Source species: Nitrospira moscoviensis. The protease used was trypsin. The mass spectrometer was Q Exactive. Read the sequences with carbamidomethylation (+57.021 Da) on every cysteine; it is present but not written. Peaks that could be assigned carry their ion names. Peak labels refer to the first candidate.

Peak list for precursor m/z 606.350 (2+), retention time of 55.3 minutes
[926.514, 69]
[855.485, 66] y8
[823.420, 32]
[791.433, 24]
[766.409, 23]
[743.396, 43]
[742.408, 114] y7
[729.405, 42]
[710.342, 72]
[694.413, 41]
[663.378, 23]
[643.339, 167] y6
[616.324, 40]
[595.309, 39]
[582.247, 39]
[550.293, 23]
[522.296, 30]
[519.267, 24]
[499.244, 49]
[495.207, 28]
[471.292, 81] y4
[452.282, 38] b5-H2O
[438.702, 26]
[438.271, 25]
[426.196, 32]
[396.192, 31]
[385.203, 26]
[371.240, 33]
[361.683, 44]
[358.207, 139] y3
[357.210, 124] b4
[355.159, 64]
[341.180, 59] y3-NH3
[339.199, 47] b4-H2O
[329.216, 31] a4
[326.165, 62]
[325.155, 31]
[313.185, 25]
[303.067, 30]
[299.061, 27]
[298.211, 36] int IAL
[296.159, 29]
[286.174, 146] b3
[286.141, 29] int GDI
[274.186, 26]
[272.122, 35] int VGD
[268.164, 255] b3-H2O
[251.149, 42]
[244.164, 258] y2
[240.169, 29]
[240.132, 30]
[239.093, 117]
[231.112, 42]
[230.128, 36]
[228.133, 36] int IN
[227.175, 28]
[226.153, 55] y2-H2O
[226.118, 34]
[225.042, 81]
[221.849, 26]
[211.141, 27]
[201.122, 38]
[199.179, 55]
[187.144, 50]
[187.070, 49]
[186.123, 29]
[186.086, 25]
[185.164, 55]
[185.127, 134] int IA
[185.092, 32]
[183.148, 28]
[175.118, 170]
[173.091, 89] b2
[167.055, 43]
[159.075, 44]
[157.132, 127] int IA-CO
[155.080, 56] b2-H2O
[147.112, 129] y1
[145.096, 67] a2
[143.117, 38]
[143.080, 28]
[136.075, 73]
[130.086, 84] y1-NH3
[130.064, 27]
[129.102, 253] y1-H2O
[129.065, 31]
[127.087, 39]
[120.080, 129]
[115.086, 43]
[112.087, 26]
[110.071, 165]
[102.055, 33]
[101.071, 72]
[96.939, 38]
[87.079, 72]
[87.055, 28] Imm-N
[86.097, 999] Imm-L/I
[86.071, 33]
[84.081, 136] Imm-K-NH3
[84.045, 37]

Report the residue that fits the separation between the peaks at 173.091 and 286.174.
They sit 113.083 apart, and that matches leucine or isoleucine (L/I) (residue mass 113.084).

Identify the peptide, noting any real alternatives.
ATIALVGDINPK, 99%

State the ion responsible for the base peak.
That's Imm-L/I at m/z 86.097, in other words the immonium ion of leucine or isoleucine.

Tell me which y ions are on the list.
y1, y2, y3, y4, y6, y7 and y8.